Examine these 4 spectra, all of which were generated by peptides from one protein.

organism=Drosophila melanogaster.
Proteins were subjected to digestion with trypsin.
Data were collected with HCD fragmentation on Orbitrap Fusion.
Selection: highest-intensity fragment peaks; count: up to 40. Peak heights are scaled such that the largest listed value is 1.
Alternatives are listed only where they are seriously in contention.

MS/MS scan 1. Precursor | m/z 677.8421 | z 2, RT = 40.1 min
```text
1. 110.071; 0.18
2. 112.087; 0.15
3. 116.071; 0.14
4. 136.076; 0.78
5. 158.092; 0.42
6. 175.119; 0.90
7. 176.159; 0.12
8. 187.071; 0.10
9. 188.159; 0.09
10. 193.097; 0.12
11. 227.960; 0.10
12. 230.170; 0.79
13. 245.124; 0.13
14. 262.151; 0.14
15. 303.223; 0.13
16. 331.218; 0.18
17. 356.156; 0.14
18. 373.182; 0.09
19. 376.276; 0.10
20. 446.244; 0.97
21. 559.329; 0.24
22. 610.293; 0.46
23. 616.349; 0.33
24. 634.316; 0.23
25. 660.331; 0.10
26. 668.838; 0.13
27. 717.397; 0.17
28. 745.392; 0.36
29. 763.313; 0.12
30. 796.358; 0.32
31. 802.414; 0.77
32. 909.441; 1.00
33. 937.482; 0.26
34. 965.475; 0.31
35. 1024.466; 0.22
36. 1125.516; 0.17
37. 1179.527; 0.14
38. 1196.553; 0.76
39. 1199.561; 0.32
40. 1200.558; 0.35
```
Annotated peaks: 112.09 is immonium R-NH3 | 136.08 is immonium Y | 158.09 is y1-NH3+ | 175.12 is y1+ | 187.07 is int. GE | 230.17 is tag ion | 245.12 is y2-NH3+ | 262.15 is y2+ | 303.22 is a1+ | 331.22 is b1+ | 373.18 is y3-NH3+ | 446.24 is b2+ | 559.33 is b3+ | 610.29 is y5+ | 616.35 is b4+ | 668.84 is parent-H2O++ | 717.40 is a5+ | 745.39 is b5+ | 796.36 is y7+ | 802.41 is b6+ | 909.44 is y8+ | 937.48 is a7+ | 965.48 is b7+ | 1024.47 is y9+
Assignment: (tmt)-TDIGEGYQSR
Estimated confidence: 99%

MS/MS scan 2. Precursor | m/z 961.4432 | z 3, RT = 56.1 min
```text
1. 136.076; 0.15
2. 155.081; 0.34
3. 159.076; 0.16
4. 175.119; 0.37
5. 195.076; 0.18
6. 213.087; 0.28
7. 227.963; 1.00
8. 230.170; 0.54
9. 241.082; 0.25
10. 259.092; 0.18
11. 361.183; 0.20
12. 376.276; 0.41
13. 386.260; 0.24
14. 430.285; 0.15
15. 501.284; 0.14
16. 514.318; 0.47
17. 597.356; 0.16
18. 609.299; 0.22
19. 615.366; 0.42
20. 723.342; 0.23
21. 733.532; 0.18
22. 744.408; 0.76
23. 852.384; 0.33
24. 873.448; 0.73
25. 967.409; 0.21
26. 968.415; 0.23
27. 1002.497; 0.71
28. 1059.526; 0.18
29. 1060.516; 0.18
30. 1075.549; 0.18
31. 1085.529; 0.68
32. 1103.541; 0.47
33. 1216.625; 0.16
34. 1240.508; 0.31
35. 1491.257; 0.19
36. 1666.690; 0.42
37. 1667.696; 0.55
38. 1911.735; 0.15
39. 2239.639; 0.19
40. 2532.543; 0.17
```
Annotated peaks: 155.08 is int. PG | 159.08 is int. GT | 175.12 is y1+ | 230.17 is tag ion | 241.08 is int. EE-H2O | 259.09 is int. EE | 361.18 is y3+ | 386.26 is b2+ | 514.32 is b3+ | 597.36 is b4-H2O+ | 609.30 is y5+ | 615.37 is b4+ | 723.34 is y6+ | 744.41 is b5+ | 852.38 is y7+ | 873.45 is b6+ | 967.41 is y8+ | 968.42 is y8+ iso1 | 1002.50 is b7+ | 1075.55 is a8+ | 1085.53 is b8-H2O+ | 1103.54 is b8+ | 1216.63 is b9+ | 1240.51 is y11+ | 1666.69 is y16+ | 1667.70 is y16+ iso1
Assignment: (tmt)-GVQTEEETLPGTGNGTDDENFTGER
Estimated confidence: 99%

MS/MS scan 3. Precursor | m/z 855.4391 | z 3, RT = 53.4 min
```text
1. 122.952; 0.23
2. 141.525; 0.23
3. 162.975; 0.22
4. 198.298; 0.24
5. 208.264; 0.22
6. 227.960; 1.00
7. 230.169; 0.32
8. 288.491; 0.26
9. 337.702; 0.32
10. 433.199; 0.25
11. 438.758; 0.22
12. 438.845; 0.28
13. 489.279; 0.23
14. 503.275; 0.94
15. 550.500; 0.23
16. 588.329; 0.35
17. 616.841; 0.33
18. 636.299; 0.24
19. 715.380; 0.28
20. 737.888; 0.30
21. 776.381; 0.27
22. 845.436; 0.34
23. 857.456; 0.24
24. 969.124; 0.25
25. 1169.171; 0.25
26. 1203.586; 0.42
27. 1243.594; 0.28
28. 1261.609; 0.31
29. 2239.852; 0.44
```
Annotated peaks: 230.17 is tag ion | 433.20 is y3+ | 438.76 is b3++ | 503.28 is b4++ | 588.33 is b6++ | 616.84 is b7++ | 737.89 is b10++ | 776.38 is y6+ | 845.44 is b12++ | 1243.59 is y11-H2O+ | 1261.61 is y11+
Assignment: (tmt)-K(tmt)C(cam)EELGGAGNTNVTELEER
Estimated confidence: 99%

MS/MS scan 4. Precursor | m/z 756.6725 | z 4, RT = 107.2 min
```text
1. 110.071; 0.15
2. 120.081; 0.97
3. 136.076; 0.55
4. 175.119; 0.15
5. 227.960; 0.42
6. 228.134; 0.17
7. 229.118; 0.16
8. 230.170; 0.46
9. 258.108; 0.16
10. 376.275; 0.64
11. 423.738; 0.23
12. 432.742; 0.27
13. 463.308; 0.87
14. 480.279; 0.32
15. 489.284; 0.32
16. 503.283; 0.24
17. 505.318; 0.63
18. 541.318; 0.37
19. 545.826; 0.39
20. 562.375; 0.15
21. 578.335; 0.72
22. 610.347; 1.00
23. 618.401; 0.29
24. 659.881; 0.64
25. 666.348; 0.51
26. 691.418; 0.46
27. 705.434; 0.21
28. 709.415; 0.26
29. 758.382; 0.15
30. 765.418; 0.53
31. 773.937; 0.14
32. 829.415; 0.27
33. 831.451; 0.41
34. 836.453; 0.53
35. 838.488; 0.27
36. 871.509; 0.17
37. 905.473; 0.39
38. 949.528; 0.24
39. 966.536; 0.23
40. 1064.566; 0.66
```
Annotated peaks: 110.07 is immonium H | 120.08 is immonium F | 228.13 is int. VQ | 229.12 is int. EV | 230.17 is tag ion | 376.28 is y1+ | 423.74 is b6-H2O++ | 432.74 is b6++ | 463.31 is y2+ | 480.28 is b7-H2O++ | 489.28 is b7++ | 541.32 is b3+ | 545.83 is b8++ | 578.34 is y3+ | 610.35 is b9++ | 659.88 is b10++ | 691.42 is y4+ | 709.42 is b11++ | 773.94 is b12++ | 831.45 is b13++ | 838.49 is y5+ | 966.54 is y6+
Assignment: (tmt)-VPDVHSLLEVVEDPSLVQFIDSK(tmt)
Estimated confidence: 99%

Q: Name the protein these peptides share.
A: Pericentrin-like protein, isoform F (Plp, Q400N2).